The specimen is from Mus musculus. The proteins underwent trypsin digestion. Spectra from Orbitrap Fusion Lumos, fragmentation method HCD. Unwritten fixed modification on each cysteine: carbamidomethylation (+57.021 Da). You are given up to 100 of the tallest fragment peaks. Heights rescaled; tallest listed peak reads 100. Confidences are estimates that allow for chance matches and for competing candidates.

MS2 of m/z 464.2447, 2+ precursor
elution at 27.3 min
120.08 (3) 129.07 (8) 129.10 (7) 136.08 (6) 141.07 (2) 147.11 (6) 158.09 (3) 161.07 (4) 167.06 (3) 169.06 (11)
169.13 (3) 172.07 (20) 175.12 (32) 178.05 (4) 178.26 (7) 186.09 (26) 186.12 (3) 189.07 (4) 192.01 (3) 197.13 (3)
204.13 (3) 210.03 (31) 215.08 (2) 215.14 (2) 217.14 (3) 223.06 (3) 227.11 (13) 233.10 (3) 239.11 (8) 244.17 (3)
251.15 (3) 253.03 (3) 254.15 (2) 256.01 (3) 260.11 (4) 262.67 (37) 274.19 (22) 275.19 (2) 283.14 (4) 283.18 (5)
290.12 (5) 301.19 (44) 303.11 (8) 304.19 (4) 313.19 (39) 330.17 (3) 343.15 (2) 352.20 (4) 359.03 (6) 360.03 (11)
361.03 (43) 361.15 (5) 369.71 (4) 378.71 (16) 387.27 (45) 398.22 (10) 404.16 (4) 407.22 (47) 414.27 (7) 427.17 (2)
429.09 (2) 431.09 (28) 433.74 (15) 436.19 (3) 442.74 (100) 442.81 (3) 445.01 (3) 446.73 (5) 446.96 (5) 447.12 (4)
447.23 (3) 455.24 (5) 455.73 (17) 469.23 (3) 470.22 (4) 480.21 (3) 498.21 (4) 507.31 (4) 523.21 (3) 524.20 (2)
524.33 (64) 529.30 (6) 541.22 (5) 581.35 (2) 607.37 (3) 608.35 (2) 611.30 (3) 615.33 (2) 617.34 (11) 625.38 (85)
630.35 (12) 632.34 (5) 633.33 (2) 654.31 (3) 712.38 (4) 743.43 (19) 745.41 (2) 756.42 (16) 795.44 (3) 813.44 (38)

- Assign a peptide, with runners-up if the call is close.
  [Carbamyl]-AGMTHIVR
Certainty: high

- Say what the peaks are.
  158.09 (y1-NH3) | 161.07 (int. GM-CO) | 172.07 (b2) | 175.12 (y1) | 189.07 (int. GM) | 215.08 (int. MT-H2O) | 233.10 (int. MT) | 239.11 (int. TH) | 251.15 (int. HI) | 262.67 (y4 2+) | 274.19 (y2) | 290.12 (int. GMT) | 303.11 (b3) | 304.19 (y5-H2O 2+) | 313.19 (y5 2+) | 352.20 (int. THI) | 369.71 (y6-H2O 2+) | 378.71 (y6 2+) | 387.27 (y3) | 398.22 (y7-H2O 2+) | 404.16 (b4) | 407.22 (y7 2+) | 427.17 (int. GMTH) | 455.24 (precursor-H2O 2+) | 455.73 (precursor-NH3 2+) | 507.31 (y4-NH3) | 523.21 (b5-H2O) | 524.33 (y4) | 541.22 (b5) | 607.37 (y5-H2O) | 608.35 (y5-NH3) | 625.38 (y5) | 654.31 (b6) | 756.42 (y6) | 813.44 (y7)

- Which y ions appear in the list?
  y1, y2, y3, y4, y5, y6 and y7.

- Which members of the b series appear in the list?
  b2, b3, b4, b5 and b6.

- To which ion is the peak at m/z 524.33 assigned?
  Peak m/z 524.33 -> y4: the last 4 residues (HIVR), charge 1+.

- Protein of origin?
  Large ribosomal subunit protein uL3 (Rpl3, P27659), residues 51 to 58.